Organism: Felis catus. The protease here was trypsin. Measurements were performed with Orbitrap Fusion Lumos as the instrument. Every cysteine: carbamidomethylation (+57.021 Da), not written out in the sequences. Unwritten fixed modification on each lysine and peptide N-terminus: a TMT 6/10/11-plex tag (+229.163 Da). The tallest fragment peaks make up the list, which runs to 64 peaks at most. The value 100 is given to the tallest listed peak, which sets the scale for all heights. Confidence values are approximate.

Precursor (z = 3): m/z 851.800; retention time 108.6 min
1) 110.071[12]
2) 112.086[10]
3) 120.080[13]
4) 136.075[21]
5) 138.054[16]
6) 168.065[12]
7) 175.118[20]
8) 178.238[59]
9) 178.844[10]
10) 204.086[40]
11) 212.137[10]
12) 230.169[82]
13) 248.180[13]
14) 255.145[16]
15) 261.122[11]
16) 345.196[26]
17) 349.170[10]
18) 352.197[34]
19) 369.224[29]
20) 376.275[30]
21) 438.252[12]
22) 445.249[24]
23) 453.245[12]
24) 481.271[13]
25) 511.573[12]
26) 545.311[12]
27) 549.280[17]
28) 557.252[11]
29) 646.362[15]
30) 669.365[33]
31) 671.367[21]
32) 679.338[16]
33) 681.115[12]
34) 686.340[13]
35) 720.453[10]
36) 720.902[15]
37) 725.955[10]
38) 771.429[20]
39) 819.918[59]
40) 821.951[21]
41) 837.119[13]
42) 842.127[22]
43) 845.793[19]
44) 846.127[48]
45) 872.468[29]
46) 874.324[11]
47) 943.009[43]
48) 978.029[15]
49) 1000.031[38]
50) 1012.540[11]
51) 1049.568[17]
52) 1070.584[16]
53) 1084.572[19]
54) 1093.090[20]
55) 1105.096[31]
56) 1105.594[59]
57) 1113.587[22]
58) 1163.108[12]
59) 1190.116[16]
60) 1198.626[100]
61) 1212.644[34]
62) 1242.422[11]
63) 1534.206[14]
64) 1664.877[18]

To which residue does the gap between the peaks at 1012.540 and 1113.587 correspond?
The interval measures 101.047 and matches threonine (T), residue mass 101.048.

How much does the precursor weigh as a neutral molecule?
The value is 2552.378 Da, the product of (m/z − 1.00728) and 3.

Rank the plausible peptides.
DSLTSRPAQGVVTTLENVSPPR
Confidence: 99%

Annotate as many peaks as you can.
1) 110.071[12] [?]
2) 112.086[10] [R-NH3 immonium]
3) 120.080[13] [?]
4) 136.075[21] [?]
5) 138.054[16] [?]
6) 168.065[12] [?]
7) 175.118[20] [y1]
8) 178.238[59] [?]
9) 178.844[10] [?]
10) 204.086[40] [?]
11) 212.137[10] [?]
12) 230.169[82] [intact tag]
13) 248.180[13] [?]
14) 255.145[16] [y2-NH3]
15) 261.122[11] [?]
16) 345.196[26] [b1]
17) 349.170[10] [?]
18) 352.197[34] [y3-NH3]
19) 369.224[29] [y3]
20) 376.275[30] [?]
21) 438.252[12] [?]
22) 445.249[24] [b6++]
23) 453.245[12] [int(PAQGV)]
24) 481.271[13] [?]
25) 511.573[12] [?]
26) 545.311[12] [b3]
27) 549.280[17] [?]
28) 557.252[11] [?]
29) 646.362[15] [b4]
30) 669.365[33] [y6]
31) 671.367[21] [b11++]
32) 679.338[16] [?]
33) 681.115[12] [?]
34) 686.340[13] [?]
35) 720.453[10] [?]
36) 720.902[15] [b12++]
37) 725.955[10] [?]
38) 771.429[20] [b13++]
39) 819.918[59] [?]
40) 821.951[21] [b14++]
41) 837.119[13] [?]
42) 842.127[22] [?]
43) 845.793[19] [prec-H2O+++]
44) 846.127[48] [prec-NH3+++]
45) 872.468[29] [b6-NH3]
46) 874.324[11] [?]
47) 943.009[43] [b16++]
48) 978.029[15] [?]
49) 1000.031[38] [b17++]
50) 1012.540[11] [y9]
51) 1049.568[17] [b18++]
52) 1070.584[16] [?]
53) 1084.572[19] [b19-NH3++]
54) 1093.090[20] [b19++]
55) 1105.096[31] [y21++]
56) 1105.594[59] [y21++ isotope]
57) 1113.587[22] [y10]
58) 1163.108[12] [?]
59) 1190.116[16] [?]
60) 1198.626[100] [?]
61) 1212.644[34] [y11]
62) 1242.422[11] [?]
63) 1534.206[14] [?]
64) 1664.877[18] [y16]